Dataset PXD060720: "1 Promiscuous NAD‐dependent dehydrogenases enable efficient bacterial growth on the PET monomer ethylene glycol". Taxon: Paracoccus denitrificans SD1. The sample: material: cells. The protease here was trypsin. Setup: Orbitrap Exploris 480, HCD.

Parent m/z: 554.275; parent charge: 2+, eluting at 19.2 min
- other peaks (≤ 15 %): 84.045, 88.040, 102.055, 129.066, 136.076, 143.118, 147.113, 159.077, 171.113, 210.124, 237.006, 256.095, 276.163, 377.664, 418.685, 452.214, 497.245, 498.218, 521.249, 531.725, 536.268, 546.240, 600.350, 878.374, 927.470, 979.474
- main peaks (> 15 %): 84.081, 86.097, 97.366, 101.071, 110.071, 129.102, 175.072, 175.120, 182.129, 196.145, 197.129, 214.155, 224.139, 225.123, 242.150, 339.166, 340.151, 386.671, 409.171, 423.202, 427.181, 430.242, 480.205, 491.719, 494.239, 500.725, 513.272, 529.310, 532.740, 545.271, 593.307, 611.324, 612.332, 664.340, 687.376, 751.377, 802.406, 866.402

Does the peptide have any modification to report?
Yes, the peptide carries oxidation on M8.

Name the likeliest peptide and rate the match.
QLDSAVAM[+15.9949]TR - secure, 99%

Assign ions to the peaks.
175.120	y1
276.163	y2
423.202	y3
494.239	y4
593.307	y5
664.340	y6
751.377	y7
866.402	y8
242.150	b2
430.242	y4-CH4SO
529.310	y5-CH4SO
600.350	y6-CH4SO
687.376	y7-CH4SO
802.406	y8-CH4SO
224.139	b2-H2O
225.123	b2-NH3
339.166	b3-H2O
340.151	b3-NH3
427.181	b4-NH3
498.218	b5-NH3
101.071	a1
214.155	a2
545.271	precursor-H2O^2+
143.118	int(AV-CO)
159.077	int(SA)
171.113	int(AV)
84.045	immonium Q-NH3
86.097	immonium L/I
88.040	immonium D

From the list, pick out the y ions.
y1, y2, y3, y4, y5, y6, y7 and y8.

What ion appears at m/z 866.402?
For m/z 866.402, the assignment is y8: the last 8 residues (DSAVAMTR), charge 1+.

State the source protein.
UspA domain protein (Pden_1849, A1B352), residues 18 to 27.